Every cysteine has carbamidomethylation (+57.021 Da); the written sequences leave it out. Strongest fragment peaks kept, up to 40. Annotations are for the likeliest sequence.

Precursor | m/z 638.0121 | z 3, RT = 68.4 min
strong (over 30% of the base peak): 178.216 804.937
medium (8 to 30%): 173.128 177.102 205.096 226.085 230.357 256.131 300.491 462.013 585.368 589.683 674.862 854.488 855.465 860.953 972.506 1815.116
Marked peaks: y4 = 585.368, y7 +EEE = 972.506, y10²⁺ +TFK = 674.862, y12²⁺ +FI = 804.937, b2 +GF = 205.096, a2 = 177.102
Proposed sequence: GFVFITFKEEEPVK[GG]K
Conf.: very likely, 85%
Next best: something else (long shot, 15%)
Chemical formula: C91H138N20O25; Calculated mass: 1911.0142 Da; Error: +0.1 ppm; Explained intensity: 41%; Bonds covered: 5 of 14; From protein: Heterogeneous nuclear ribonucleoprotein A/B (HNRNPAB, Q99729); Location: 196-210; Observed mass: 1911.014 Da

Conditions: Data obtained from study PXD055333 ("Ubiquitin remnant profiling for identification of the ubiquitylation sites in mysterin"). Source species: Homo sapiens. Sample details: strain: HEK293T; material: cells; genotype: mysterin ATPase mutant (K2426A/K2775A) overexpression; extract: K-ε-GG ubiquitin remnant peptide enrichment. Enzyme used for proteolysis: trypsin. Fragmentation by HCD; spectra measured on Orbitrap Fusion Lumos.